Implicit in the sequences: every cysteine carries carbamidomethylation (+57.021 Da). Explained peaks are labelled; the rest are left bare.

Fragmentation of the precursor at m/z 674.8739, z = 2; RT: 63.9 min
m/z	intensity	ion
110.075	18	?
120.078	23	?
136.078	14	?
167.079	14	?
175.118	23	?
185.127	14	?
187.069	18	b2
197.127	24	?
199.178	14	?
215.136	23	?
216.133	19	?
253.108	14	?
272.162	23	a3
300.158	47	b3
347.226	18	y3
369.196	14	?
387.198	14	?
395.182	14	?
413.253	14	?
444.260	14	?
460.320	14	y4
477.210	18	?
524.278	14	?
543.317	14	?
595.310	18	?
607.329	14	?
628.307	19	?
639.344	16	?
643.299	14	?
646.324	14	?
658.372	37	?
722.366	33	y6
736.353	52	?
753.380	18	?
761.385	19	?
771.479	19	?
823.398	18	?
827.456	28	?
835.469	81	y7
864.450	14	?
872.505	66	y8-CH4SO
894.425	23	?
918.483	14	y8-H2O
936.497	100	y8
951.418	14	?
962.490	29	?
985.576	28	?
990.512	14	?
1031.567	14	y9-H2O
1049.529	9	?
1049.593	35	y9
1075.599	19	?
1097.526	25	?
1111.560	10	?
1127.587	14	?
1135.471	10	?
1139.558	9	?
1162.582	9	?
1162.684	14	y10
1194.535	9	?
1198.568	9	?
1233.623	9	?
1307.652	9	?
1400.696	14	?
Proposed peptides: {"GEILTLDM(+15.99)LTVK": "99%"}
Elemental formula: C59H105N13O20S | Calculated mass: 1347.7320 Da | Explained intensity: 35% | Cleavages seen: 7 of 11 | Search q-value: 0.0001

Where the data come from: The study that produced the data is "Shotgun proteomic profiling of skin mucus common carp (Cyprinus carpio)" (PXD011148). Derived from Cyprinus carpio. Enzymatic digestion was performed using trypsin. Spectrometer: TripleTOF 5600.